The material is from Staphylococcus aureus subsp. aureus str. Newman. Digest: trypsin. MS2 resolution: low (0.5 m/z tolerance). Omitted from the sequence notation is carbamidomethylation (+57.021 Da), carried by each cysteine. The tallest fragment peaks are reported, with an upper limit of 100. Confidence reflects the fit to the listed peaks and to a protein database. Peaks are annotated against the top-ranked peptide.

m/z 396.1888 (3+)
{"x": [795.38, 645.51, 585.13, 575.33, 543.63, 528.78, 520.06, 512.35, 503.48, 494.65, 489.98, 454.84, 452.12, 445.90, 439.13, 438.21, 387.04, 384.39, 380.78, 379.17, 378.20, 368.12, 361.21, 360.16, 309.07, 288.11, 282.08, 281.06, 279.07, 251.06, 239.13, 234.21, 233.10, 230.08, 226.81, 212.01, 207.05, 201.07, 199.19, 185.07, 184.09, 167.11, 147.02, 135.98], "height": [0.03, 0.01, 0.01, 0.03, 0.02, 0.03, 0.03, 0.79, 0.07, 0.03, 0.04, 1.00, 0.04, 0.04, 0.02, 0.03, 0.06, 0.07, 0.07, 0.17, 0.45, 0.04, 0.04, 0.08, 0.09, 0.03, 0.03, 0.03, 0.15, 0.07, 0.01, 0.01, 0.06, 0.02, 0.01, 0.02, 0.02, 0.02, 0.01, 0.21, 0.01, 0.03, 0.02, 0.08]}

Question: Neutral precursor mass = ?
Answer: Result 1185.545 Da; calc: (m/z − 1.00728) × 3.

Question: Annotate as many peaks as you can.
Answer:
- y(7) 2+, 454.84
- y(8) 2+, 512.35
- b(2), 279.07
- Y immonium, 135.98
- a(2), 251.06
- y(4) 2+, 288.11
- y(3), 438.21
- y(6), 795.38
- y(4), 575.33
- y(1), 147.02

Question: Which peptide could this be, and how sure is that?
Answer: YDIGYHYQK
How sure: 99%
Not ruled out: none in contention

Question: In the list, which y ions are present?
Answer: y1, y3, y4, y6, y7 and y8.